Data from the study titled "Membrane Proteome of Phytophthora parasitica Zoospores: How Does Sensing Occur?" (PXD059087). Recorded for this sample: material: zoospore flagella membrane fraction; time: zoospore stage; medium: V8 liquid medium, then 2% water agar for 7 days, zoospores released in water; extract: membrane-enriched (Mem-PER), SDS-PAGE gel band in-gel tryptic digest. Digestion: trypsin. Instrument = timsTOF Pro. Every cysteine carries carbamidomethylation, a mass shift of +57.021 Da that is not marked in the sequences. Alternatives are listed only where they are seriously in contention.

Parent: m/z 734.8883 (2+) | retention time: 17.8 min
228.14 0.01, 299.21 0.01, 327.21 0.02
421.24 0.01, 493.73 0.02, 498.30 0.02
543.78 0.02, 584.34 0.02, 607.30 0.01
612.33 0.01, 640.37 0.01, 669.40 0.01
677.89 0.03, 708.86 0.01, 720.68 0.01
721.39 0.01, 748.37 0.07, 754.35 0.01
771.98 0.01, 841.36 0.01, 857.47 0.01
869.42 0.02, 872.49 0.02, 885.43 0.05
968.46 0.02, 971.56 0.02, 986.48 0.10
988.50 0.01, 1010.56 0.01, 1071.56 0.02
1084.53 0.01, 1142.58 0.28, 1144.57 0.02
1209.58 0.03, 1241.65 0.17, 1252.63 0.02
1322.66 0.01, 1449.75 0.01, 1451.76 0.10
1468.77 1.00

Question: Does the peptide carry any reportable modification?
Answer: None to report.

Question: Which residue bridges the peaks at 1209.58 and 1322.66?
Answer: The step is 113.08; leucine or isoleucine (L/I) has residue mass 113.08 and matches it.

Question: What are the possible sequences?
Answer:
1) NLVGVTHTEEELK (0.99)

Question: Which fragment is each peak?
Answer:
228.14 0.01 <?>, 299.21 0.01 <a3>, 327.21 0.02 <b3>
421.24 0.01 <?>, 493.73 0.02 <?>, 498.30 0.02 <?>
543.78 0.02 <?>, 584.34 0.02 <b6>, 607.30 0.01 <?>
612.33 0.01 <y11-H2O²⁺>, 640.37 0.01 <?>, 669.40 0.01 <?>
677.89 0.03 <?>, 708.86 0.01 <?>, 720.68 0.01 <?>
721.39 0.01 <?>, 748.37 0.07 <y6>, 754.35 0.01 <?>
771.98 0.01 <?>, 841.36 0.01 <?>, 857.47 0.01 <?>
869.42 0.02 <?>, 872.49 0.02 <?>, 885.43 0.05 <y7>
968.46 0.02 <y8-H2O>, 971.56 0.02 <?>, 986.48 0.10 <y8>
988.50 0.01 <?>, 1010.56 0.01 <?>, 1071.56 0.02 <?>
1084.53 0.01 <?>, 1142.58 0.28 <y10>, 1144.57 0.02 <?>
1209.58 0.03 <b11>, 1241.65 0.17 <y11>, 1252.63 0.02 <?>
1322.66 0.01 <b12>, 1449.75 0.01 <?>, 1451.76 0.10 <?>
1468.77 1.00 <precursor>

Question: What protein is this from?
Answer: Cytochrome c1 (AM587_10009228, A0A0W8CW94), residues 108 to 120; number of other genes with the same peptide: 3.